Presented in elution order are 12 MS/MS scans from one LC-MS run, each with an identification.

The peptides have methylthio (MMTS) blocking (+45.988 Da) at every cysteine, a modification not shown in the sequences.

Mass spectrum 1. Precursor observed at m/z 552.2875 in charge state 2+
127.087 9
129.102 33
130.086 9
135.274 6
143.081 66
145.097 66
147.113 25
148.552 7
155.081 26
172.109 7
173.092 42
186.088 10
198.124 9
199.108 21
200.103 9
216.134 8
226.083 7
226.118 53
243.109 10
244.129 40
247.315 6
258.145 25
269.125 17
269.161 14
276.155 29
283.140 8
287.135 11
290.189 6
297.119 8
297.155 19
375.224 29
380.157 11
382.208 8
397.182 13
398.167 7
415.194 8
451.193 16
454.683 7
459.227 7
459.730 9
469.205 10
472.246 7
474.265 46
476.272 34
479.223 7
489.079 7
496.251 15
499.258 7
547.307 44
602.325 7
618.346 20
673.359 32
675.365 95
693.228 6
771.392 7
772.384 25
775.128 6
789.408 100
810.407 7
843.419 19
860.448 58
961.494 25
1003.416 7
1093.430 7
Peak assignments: 147.113 (y1+ +K), 276.155 (y2+ +E), 375.224 (y3+ +V), 476.272 (y4+ +T), 547.307 (y5+ +A), 618.346 (y6+ +A), 675.365 (y7+ +G), 789.408 (y8+ +N), 860.448 (y9+ +A), 961.494 (y10+ +T), 143.081 (b2+ +AA), 244.129 (b3+ +T), 129.102 (y1-H2O+), 130.086 (y1-NH3+), 258.145 (y2-H2O+), 771.392 (y8-H2O+), 772.384 (y8-NH3+), 843.419 (y9-NH3+), 472.246 (y10-H2O++), 226.118 (b3-H2O+), 297.155 (b4-H2O+), 469.205 (b6-NH3+), 810.407 (b10-H2O+), 216.134 (a3+), 145.097 (internal AT-CO), 155.081 (internal AT-H2O), 173.092 (internal AT), 186.088 (internal AN), 200.103 (internal GAA), 243.109 (internal ANG), 269.125 (internal TAN-H2O), 287.135 (internal TAN)
Top candidate: AATANGAATVEK
Conf.: 99%
PTMs: none; Elemental formula: C45H78N14O18; Explained intensity: 74%; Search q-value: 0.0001; Observed mass: 1102.560 Da

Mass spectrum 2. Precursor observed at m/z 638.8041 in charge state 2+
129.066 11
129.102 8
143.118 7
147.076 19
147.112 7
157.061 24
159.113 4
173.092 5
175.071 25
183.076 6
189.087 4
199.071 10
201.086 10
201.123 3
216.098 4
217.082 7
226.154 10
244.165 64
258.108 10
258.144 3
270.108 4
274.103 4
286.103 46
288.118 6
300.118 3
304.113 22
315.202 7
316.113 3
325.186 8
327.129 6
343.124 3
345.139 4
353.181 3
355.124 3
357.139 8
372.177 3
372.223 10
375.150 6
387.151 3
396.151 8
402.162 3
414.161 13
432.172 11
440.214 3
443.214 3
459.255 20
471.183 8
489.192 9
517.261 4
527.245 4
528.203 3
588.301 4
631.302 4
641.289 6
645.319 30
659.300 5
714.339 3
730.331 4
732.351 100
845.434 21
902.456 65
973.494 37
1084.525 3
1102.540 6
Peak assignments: 147.112 (y1+ +K), 244.165 (y2+ +P), 315.202 (y3+ +A), 372.223 (y4+ +G), 459.255 (y5+ +S), 588.301 (y6+ +E), 645.319 (y7+ +G), 732.351 (y8+ +S), 845.434 (y9+ +I), 902.456 (y10+ +G), 973.494 (y11+ +A), 1102.540 (y12+ +E), 175.071 (b2+ +SS), 304.113 (b3+ +E), 375.150 (b4+ +A), 432.172 (b5+ +G), 129.102 (y1-H2O+), 226.154 (y2-H2O+), 714.339 (y8-H2O+), 443.214 (y10-NH3++), 1084.525 (y12-H2O+), 157.061 (b2-H2O+), 286.103 (b3-H2O+), 357.139 (b4-H2O+), 414.161 (b5-H2O+), 527.245 (b6-H2O+), 147.076 (a2+), 129.066 (internal AG), 173.092 (internal EA-CO), 183.076 (internal EA-H2O), 189.087 (internal SE-CO), 199.071 (internal SE-H2O), 201.086 (internal EA), 201.123 (internal IS), 216.098 (internal SGA), 217.082 (internal SE), 258.108 (internal EAG), 258.144 (internal GIS), 270.108 (internal SEA-H2O), 274.103 (internal SGE), 288.118 (internal SEA), 345.139 (internal SEAG)
Top candidate: SSEAGISGESGAPK
Conf.: 99%
PTMs: none; Elemental formula: C51H85N15O23; Explained intensity: 86%; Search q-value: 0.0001; Observed mass: 1275.594 Da

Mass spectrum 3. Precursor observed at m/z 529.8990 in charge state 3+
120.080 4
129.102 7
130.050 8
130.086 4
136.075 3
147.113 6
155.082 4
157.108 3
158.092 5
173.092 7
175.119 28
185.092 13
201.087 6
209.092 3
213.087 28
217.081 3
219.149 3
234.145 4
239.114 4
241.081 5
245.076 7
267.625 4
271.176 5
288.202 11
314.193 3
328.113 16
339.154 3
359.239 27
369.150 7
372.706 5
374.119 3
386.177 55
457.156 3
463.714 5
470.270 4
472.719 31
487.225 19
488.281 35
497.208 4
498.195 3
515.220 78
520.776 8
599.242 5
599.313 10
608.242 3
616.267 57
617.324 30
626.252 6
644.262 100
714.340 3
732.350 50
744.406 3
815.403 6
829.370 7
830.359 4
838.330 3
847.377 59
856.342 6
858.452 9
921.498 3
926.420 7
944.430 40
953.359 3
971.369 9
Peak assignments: 175.119 (y1+ +R), 288.202 (y2+ +L), 359.239 (y3+ +A), 488.281 (y4+ +E), 617.324 (y5+ +E), 732.350 (y6+ +D), 847.377 (y7+ +D), 944.430 (y8+ +P), 472.719 (y8++), 386.177 (b4+), 515.220 (b5+ +E), 644.262 (b6+ +E), 856.342 (b8+ +PD), 971.369 (b9+ +D), 157.108 (y1-H2O+), 158.092 (y1-NH3+), 271.176 (y2-NH3+), 470.270 (y4-H2O+), 599.313 (y5-H2O+), 714.340 (y6-H2O+), 829.370 (y7-H2O+), 830.359 (y7-NH3+), 926.420 (y8-H2O+), 463.714 (y8-H2O++), 369.150 (b4-NH3+), 497.208 (b5-H2O+), 498.195 (b5-NH3+), 626.252 (b6-H2O+), 838.330 (b8-H2O+), 953.359 (b9-H2O+), 487.225 (a5+), 616.267 (a6+), 173.092 (internal EA-CO), 185.092 (internal PD-CO), 201.087 (internal EA), 213.087 (internal PD), 217.081 (internal DE-CO), 245.076 (internal DE), 328.113 (internal PDD), 374.119 (internal DEE), 457.156 (internal EPDD)
Top candidate: RGGDEEPDDEEALR
Conf.: 99%
PTMs: none; Elemental formula: C62H98N20O29; Explained intensity: 88%; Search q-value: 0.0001; Observed mass: 1586.675 Da

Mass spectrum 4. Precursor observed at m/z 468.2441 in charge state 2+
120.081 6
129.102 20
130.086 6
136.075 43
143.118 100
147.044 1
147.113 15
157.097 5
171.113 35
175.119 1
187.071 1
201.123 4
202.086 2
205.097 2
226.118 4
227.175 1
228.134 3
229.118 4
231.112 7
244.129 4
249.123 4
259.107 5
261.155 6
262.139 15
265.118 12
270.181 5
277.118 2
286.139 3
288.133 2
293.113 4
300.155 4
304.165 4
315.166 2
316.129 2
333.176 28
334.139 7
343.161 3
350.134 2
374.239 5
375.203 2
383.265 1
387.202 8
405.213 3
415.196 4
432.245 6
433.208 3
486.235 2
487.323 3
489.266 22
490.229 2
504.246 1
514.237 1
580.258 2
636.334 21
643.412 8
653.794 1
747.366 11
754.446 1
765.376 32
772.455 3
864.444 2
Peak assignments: 147.113 (y1+ +K), 262.139 (y2+ +D), 333.176 (y3+ +A), 432.245 (y4+ +V), 489.266 (y5+ +G), 636.334 (y6+ +F), 765.376 (y7+ +E), 864.444 (y8+ +V), 171.113 (b2+ +AV), 300.155 (b3+ +E), 504.246 (b5+ +FG), 129.102 (y1-H2O+), 130.086 (y1-NH3+), 244.129 (y2-H2O+), 315.166 (y3-H2O+), 747.366 (y7-H2O+), 486.235 (b5-H2O+), 143.118 (a2+), 157.097 (internal GV), 187.071 (internal AD), 201.123 (internal VE-CO), 205.097 (internal FG), 228.134 (internal GVA), 229.118 (internal VE), 249.123 (internal EF-CO), 259.107 (internal EF-H2O), 277.118 (internal EF), 286.139 (internal VAD), 304.165 (internal FGV), 316.129 (internal EFG-H2O), 334.139 (internal EFG), 343.161 (internal GVAD), 375.203 (internal FGVA), 433.208 (internal VEFG), 120.081 (imm(F))
Top candidate: AVEFGVADK
Conf.: 99%
PTMs: none; Elemental formula: C42H66N10O14; Explained intensity: 74%; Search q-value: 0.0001; Observed mass: 934.474 Da
Apparently also in the isolation window: YEGVILNK/2 at m/z 468.26, with 261.155 (y2+), 293.113 (b2+), 350.134 (b3+), 374.239 (y3+), 487.323 (y4+), 643.412 (y6+), 772.455 (y7+)

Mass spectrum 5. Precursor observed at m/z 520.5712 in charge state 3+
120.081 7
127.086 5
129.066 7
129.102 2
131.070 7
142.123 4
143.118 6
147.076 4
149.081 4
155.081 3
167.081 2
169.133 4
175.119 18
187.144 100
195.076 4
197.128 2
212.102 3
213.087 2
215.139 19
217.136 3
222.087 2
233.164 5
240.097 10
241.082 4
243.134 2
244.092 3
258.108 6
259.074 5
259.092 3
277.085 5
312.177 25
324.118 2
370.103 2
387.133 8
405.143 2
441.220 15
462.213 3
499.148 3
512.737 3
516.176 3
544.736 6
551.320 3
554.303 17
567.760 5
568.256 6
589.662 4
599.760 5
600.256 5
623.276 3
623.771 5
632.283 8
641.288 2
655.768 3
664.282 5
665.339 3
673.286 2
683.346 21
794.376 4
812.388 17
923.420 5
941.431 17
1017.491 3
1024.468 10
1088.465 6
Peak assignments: 175.119 (y1+ +R), 312.177 (y2+ +H), 441.220 (y3+ +E), 554.303 (y4+ +L), 683.346 (y5+ +E), 812.388 (y6+ +E), 941.431 (y7+ +E), 1088.465 (y8+ +M[Oxidation]), 544.736 (y8++), 673.286 (y10++ +EQ), 215.139 (b2+ +TL), 665.339 (y5-H2O+), 794.376 (y6-H2O+), 923.420 (y7-H2O+), 462.213 (y7-H2O++), 1024.468 (y8-CH4SO+), 512.737 (y8-CH4SO++), 599.760 (y9-H2O++), 600.256 (y9-NH3++), 641.288 (y10-CH4SO++), 664.282 (y10-H2O++), 197.128 (b2-H2O+), 187.144 (a2+), 240.097 (internal EQ-H2O), 241.082 (internal EE-H2O), 243.134 (internal LE), 258.108 (internal EQ), 259.074 (internal M[Oxidation]E-H2O), 259.092 (internal EE), 277.085 (internal M[Oxidation]E), 387.133 (internal EQM[Oxidation]-H2O), 405.143 (internal EQM[Oxidation])
Top candidate: TLEQM[Oxidation]EEELEHR
Conf.: 99%
PTMs: oxidation on M5; Elemental formula: C63H102N18O26S; Explained intensity: 74%; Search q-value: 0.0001; Observed mass: 1558.692 Da

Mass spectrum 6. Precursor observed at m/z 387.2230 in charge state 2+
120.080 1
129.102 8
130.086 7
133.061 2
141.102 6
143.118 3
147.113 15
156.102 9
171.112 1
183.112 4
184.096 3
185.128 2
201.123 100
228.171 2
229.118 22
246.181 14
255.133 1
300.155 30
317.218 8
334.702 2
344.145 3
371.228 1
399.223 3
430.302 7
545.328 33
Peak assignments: 147.113 (y1+ +K), 246.181 (y2+ +V), 317.218 (y3+ +A), 430.302 (y4+ +L), 545.328 (y5+ +D), 229.118 (b2+ +DI), 344.145 (b3+ +D), 129.102 (y1-H2O+), 130.086 (y1-NH3+), 228.171 (y2-H2O+), 201.123 (a2+), 143.118 (internal AV-CO), 171.112 (internal AV), 185.128 (internal LA), 300.155 (internal DLA), 399.223 (internal DLAV)
Top candidate: DIDLAVK
Conf.: 99%
PTMs: none; Elemental formula: C34H60N8O12; Explained intensity: 90%; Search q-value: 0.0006; Observed mass: 772.431 Da

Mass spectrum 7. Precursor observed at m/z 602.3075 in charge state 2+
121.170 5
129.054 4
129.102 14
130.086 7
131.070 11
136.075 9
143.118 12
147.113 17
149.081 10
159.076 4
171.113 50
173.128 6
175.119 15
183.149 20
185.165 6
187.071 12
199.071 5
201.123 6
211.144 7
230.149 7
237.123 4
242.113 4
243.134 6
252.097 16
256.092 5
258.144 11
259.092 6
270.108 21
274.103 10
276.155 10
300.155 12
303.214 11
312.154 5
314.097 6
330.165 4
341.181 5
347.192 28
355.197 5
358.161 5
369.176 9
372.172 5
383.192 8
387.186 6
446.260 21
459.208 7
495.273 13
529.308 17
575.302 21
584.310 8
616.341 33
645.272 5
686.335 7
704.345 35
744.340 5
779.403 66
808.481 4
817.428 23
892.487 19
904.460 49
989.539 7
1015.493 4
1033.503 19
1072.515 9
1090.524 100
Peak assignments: 147.113 (y1+ +K), 276.155 (y2+ +E), 347.192 (y3+ +A), 446.260 (y4+ +V), 575.302 (y5+ +E), 704.345 (y6+ +E), 817.428 (y7+ +L), 904.460 (y8+ +S), 1033.503 (y9+ +E), 1090.524 (y10+ +G), 171.113 (b2+ +IG), 300.155 (b3+ +E), 387.186 (b4+ +S), 129.102 (y1-H2O+), 130.086 (y1-NH3+), 258.144 (y2-H2O+), 330.165 (y3-NH3+), 686.335 (y6-H2O+), 1015.493 (y9-H2O+), 1072.515 (y10-H2O+), 369.176 (b4-H2O+), 143.118 (a2+), 159.076 (internal GE-CO), 173.128 (internal SL-CO), 187.071 (internal GE), 201.123 (internal SL), 243.134 (internal LE), 256.092 (internal GES-H2O), 259.092 (internal EE), 274.103 (internal GES), 358.161 (internal EEV), 459.208 (internal ESLE)
Top candidate: IGESLEEVAEK
Conf.: 99%
PTMs: none; Elemental formula: C51H86N12O21; Explained intensity: 59%; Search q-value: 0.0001; Observed mass: 1202.600 Da

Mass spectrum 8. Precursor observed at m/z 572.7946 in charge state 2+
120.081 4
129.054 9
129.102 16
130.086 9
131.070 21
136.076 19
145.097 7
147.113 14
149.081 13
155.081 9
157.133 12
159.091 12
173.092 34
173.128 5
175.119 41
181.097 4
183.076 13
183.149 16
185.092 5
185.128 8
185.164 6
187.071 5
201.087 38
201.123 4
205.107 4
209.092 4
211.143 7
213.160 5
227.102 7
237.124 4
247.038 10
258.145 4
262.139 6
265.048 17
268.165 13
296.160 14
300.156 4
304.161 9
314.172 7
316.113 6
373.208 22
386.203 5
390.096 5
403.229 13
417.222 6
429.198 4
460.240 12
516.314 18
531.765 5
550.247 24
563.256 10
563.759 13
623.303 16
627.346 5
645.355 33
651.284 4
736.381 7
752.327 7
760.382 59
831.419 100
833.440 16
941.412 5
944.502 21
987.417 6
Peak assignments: 175.119 (y1+ +R), 304.161 (y2+ +E), 403.229 (y3+ +V), 516.314 (y4+ +I), 645.355 (y5+ +E), 760.382 (y6+ +D), 831.419 (y7+ +A), 944.502 (y8+ +I), 201.087 (b2+ +EA), 314.172 (b3+ +I), 386.203 (y3-NH3+), 627.346 (y5-H2O+), 183.076 (b2-H2O+), 296.160 (b3-H2O+), 173.092 (a2+), 157.133 (internal AI-CO), 185.128 (internal AI), 185.164 (internal IV-CO), 187.071 (internal AD), 213.160 (internal IV), 300.156 (internal IAD), 316.113 (internal ADE), 429.198 (internal IADE)
Top candidate: EAIADEIVER
Conf.: 99%
PTMs: none; Elemental formula: C48H81N13O19; Explained intensity: 53%; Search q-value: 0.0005; Observed mass: 1143.575 Da

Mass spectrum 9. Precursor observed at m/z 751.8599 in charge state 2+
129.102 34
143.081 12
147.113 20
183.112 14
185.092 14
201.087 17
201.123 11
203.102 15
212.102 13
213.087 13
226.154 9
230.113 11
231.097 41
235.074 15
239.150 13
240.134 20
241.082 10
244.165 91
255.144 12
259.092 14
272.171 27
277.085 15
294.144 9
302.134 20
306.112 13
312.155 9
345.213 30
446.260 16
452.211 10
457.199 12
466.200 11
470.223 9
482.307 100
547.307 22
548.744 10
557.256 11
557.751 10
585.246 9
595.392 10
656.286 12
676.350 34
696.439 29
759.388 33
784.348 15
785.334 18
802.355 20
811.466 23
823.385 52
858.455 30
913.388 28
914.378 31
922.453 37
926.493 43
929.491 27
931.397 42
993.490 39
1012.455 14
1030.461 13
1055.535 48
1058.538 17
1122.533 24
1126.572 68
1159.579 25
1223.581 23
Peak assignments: 272.171 (y2+ +PR), 482.307 (y4+ +PL), 595.392 (y5+ +I), 696.439 (y6+ +T), 811.466 (y7+ +D), 926.493 (y8+ +D), 1055.535 (y9+ +E), 1126.572 (y10+ +A), 143.081 (b2+ +AA), 230.113 (b3+ +S), 255.144 (y2-NH3+), 212.102 (b3-H2O+), 306.112 (internal ASM[Oxidation])
Top candidate: AASM[Oxidation]AEDDTIPLPR
Conf.: 99%
PTMs: oxidation on M4; Elemental formula: C62H103N17O24S; Explained intensity: 27%; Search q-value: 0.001; Observed mass: 1501.705 Da
Apparently also in the isolation window: QKTEDAEEVTEAVM[Oxidation]ETTTPK/3 at m/z 751.68, with 147.113 (y1+), 244.165 (y2+), 345.213 (y3+), 446.260 (y4+), 547.307 (y5+), 676.350 (y6+), 802.355 (b7+), 823.385 (y7+), 922.453 (y8+), 931.397 (b8+), 993.490 (y9+), 1030.461 (b9+), 1122.533 (y10+), 1223.581 (y11+)

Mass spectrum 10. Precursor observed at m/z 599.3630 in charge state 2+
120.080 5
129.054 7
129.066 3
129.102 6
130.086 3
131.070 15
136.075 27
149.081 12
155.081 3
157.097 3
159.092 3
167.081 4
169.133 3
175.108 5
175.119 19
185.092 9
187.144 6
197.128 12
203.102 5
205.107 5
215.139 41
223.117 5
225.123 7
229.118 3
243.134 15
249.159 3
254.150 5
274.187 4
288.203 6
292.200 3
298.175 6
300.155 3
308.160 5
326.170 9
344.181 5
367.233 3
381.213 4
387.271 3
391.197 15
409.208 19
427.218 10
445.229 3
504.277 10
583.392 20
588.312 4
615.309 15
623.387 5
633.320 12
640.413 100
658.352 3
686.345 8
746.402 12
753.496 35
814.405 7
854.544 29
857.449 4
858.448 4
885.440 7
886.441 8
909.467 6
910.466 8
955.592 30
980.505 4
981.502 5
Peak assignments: 175.119 (y1+ +R), 274.187 (y2+ +V), 387.271 (y3+ +I), 583.392 (y5+ +PV), 292.200 (y5++), 640.413 (y6+ +G), 753.496 (y7+ +I), 854.544 (y8+ +T), 955.592 (y9+ +T), 243.134 (b2+ +EL), 344.181 (b3+ +T), 445.229 (b4+ +T), 623.387 (y6-NH3+), 225.123 (b2-H2O+), 326.170 (b3-H2O+), 427.218 (b4-H2O+), 215.139 (a2+), 155.081 (internal GP), 169.133 (internal PV-CO), 175.108 (internal TT-CO), 185.092 (internal TT-H2O), 197.128 (internal PV), 203.102 (internal TT), 254.150 (internal GPV), 367.233 (internal IGPV)
Top candidate: ELTTIGPVIVR
Conf.: 99%
PTMs: none; Elemental formula: C54H96N14O16; Explained intensity: 57%; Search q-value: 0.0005; Observed mass: 1196.711 Da
Apparently also in the isolation window: RVETEAQAYLESEIR/3 at m/z 598.64, with 288.203 (y2+), 504.277 (y4+), 615.309 (b5+), 633.320 (y5+), 686.345 (b6+), 746.402 (y6+), 814.405 (b7+), 885.440 (b8+), 909.467 (y7+), 980.505 (y8+)

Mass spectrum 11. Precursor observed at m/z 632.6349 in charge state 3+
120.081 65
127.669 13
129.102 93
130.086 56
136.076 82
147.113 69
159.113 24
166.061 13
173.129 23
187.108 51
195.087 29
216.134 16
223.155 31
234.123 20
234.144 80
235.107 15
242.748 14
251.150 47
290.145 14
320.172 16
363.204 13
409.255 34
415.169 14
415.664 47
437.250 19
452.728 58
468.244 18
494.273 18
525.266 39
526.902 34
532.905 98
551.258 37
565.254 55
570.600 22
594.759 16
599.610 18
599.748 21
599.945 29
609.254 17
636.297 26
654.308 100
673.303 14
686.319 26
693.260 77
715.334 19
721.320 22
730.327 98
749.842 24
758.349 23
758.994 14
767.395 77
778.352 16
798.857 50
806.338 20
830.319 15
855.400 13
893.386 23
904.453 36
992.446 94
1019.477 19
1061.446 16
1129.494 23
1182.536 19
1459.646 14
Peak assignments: 147.113 (y1+ +K), 234.144 (y2+ +S), 468.244 (y4+ +SF), 525.266 (y5+ +G), 654.308 (y6+ +E), 767.395 (y7+ +I), 904.453 (y8+ +H), 452.728 (y8++), 1019.477 (y9+ +D), 1182.536 (y10+ +Y), 673.303 (y11++ +Y), 1459.646 (y13+ +GG), 730.327 (y13++), 798.857 (y14++ +H), 532.905 (y14+++), 855.400 (y15++ +L), 570.600 (y15+++), 599.610 (y16+++ +S), 187.108 (b2+ +VS), 437.250 (b4+ +LH), 494.273 (b5+ +G), 992.446 (b9+), 565.254 (b10++ +H), 686.319 (b12++ +IE), 758.349 (b14++ +GS), 129.102 (y1-H2O+), 130.086 (y1-NH3+), 216.134 (y2-H2O+), 363.204 (y3-H2O+), 636.297 (y6-H2O+), 721.320 (y13-H2O++), 159.113 (a2+), 409.255 (a4+), 195.087 (internal HG), 223.155 (internal LH-CO), 235.107 (internal SF), 251.150 (internal LH), 415.169 (internal HGGY), 120.081 (imm(F)), 136.076 (imm(Y)), 599.945 (y16+++ isotope)
Top candidate: VSLHGGYYDHIEGSFSK
Conf.: 99%
PTMs: none; Elemental formula: C86H122N22O27; Explained intensity: 76%; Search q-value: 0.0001; Observed mass: 1894.883 Da

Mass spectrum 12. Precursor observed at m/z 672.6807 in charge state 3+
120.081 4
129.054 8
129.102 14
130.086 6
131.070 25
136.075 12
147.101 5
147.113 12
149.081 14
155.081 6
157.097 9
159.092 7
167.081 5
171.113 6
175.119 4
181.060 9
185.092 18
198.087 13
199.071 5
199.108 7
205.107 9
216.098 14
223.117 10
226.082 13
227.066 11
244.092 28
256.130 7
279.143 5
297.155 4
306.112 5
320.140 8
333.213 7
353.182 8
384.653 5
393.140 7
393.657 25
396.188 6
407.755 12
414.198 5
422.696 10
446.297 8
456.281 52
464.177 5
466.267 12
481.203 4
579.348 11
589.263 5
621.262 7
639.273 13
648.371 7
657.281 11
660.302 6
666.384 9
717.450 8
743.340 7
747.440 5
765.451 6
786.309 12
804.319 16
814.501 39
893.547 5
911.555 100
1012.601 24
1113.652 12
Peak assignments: 147.113 (y1+ +K), 333.213 (y3+ +SV), 446.297 (y4+ +L), 717.450 (y7+ +SAL), 814.501 (y8+ +P), 407.755 (y8++), 911.555 (y9+ +P), 456.281 (y9++), 1012.601 (y10+ +T), 1113.652 (y11+ +T), 244.092 (b2+ +QD), 657.281 (b7+), 804.319 (b8+ +M[Oxidation]), 129.102 (y1-H2O+), 130.086 (y1-NH3+), 893.547 (y9-H2O+), 226.082 (b2-H2O+), 227.066 (b2-NH3+), 481.203 (b5-H2O+), 639.273 (b7-H2O+), 786.309 (b8-H2O+), 216.098 (a2+), 157.097 (internal PS-CO), 167.081 (internal PS-H2O), 171.113 (internal TP-CO), 185.092 (internal PS), 199.108 (internal TP), 256.130 (internal PSA), 306.112 (internal GTM[Oxidation]), 353.182 (internal PPSA), 414.198 (internal PSAGT), 466.267 (internal PPSAL), 579.348 (internal PPSALL)
Top candidate: QDPSAGTM[Oxidation]VTTPPSALLSVK
Conf.: 99%
PTMs: oxidation on M8; Elemental formula: C86H146N22O31S; Explained intensity: 66%; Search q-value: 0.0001; Observed mass: 2015.020 Da

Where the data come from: The sample originates from Marchantia polymorpha. Digestion: trypsin. The fragmentation method was HCD, and the measurements were made on Orbitrap Exploris 480.